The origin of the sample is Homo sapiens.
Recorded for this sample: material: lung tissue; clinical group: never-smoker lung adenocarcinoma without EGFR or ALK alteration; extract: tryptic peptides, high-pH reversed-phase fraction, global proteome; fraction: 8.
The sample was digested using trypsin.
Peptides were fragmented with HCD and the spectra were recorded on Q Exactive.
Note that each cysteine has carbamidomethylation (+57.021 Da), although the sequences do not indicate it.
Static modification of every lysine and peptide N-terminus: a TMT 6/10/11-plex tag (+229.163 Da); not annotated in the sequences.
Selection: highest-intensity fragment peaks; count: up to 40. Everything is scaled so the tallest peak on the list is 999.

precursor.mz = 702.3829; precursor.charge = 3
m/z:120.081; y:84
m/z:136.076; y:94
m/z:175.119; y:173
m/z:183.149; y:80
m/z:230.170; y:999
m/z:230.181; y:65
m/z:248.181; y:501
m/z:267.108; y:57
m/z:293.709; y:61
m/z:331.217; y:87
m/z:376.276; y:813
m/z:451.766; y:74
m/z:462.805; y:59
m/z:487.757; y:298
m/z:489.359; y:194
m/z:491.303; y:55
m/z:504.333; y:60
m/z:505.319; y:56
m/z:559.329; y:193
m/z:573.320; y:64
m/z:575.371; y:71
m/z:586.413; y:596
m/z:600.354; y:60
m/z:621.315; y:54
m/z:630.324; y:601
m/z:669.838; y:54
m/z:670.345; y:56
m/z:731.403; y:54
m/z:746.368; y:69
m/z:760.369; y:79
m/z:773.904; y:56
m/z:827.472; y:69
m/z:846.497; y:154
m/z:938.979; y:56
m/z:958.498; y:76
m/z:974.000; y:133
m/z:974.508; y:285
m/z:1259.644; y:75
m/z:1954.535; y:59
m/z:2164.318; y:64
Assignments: y1 +K at 376.276 | y2 +L at 489.359 | y3 +P at 586.413 | y3++ at 293.709 | y5 +ME at 846.497 | y12++ at 773.904 | b1 +T at 331.217 | b3 +LD at 559.329 | b7 at 974.508 | b7++ at 487.757 | b10 +LGD at 1259.644 | b10++ at 630.324 | b12++ +ME at 760.369 | b10-H2O++ at 621.315 | whole tag at 230.170
Top candidate: TLDRSGDLGDMEPLK
ID confidence: high
Other possibilities: -
Chemical formula: C84[13C]8H155N21[15N]2O30S
Theoretical neutral mass: 2104.1240 Da
Explained intensity: 67%
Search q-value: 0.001
Protein match: Catenin delta-1 (CTNND1, O60716)
Location: 916-930
Observed mass: 2104.127 Da
Residues the ladder does not order: L2-D3, R4-D7, L8-D10, M11-E12